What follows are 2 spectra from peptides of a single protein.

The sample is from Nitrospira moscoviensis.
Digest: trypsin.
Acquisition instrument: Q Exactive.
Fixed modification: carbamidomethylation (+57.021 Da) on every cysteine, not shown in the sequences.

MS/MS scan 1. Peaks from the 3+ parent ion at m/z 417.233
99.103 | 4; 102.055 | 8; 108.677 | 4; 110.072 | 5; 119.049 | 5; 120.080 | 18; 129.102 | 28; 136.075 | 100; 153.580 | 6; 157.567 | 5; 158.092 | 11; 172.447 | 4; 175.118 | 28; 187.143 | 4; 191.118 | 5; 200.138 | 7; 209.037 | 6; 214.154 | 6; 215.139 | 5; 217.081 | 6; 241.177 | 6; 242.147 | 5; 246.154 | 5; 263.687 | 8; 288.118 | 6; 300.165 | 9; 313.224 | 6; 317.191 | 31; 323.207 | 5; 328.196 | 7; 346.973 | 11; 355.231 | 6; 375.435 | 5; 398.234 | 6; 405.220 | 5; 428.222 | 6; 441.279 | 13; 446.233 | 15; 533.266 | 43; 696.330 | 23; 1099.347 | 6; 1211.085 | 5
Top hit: AKQLLYSEAAR
Confidence in the match: very high, 99%
Matched peaks:
- 102.06: E immonium
- 136.08: Y immonium
- 158.09: y1-NH3
- 175.12: y1
- 200.14: b2
- 214.15: internal QL-CO
- 217.08: internal SE
- 242.15: internal QL
- 246.15: y2
- 288.12: internal SEA
- 300.17: y3-NH3
- 317.19: y3
- 328.20: b3
- 355.23: internal QLL
- 428.22: y4-H2O
- 441.28: b4
- 446.23: y4
- 533.27: y5
- 696.33: y6

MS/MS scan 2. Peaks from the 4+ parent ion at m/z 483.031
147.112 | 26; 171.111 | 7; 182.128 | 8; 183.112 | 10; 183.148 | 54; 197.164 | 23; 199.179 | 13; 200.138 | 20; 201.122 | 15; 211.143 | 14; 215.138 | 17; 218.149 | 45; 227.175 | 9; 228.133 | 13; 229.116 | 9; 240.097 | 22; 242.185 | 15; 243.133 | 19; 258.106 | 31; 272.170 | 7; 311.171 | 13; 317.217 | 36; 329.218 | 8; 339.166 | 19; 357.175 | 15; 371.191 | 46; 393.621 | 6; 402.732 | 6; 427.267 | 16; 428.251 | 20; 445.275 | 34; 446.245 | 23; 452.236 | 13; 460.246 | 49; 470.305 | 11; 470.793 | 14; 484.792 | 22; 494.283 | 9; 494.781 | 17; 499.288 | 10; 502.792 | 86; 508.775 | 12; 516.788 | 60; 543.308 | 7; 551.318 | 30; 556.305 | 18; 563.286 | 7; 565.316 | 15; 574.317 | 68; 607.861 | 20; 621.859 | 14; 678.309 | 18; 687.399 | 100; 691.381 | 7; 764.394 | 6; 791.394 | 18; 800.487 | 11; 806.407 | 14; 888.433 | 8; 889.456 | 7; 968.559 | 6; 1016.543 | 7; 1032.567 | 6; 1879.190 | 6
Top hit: KISSM[+15.9949]KDLLPILEQVAK
Confidence in the match: very high, 99%
Matched peaks:
- 147.11: y1
- 171.11: internal VA
- 183.15: internal LP-CO
- 199.18: internal LL-CO
- 200.14: y2-H2O
- 201.12: y2-NH3
- 211.14: internal LP
- 215.14: internal LE-CO
- 218.15: y2
- 227.18: internal LL
- 228.13: internal QV
- 229.12: internal DL
- 240.10: internal EQ-H2O
- 242.19: b2
- 243.13: internal LE
- 258.11: internal EQ
- 317.22: y3
- 329.22: b3
- 339.17: internal EQV-H2O
- 357.18: internal EQV
- 371.19: internal LEQ
- 427.27: y4-H2O
- 428.25: y4-NH3
- 445.28: y4
- 460.25: b8^2
- 499.29: b5-CH4SO
- 516.79: b9^2
- 556.31: y5-H2O
- 563.29: b5
- 565.32: b10^2
- 574.32: y5
- 621.86: b11^2
- 687.40: y6
- 691.38: b6
- 800.49: y7
- 806.41: b7
- 1032.57: b9

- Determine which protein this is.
  Chaperonin GroEL (groEL, A0A0K2G9S5).

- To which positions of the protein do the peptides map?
  AKQLLYSEAAR (2-12), KISSMKDLLPILEQVAK (225-241).

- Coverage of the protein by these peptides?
  28 of 545 residues (5%).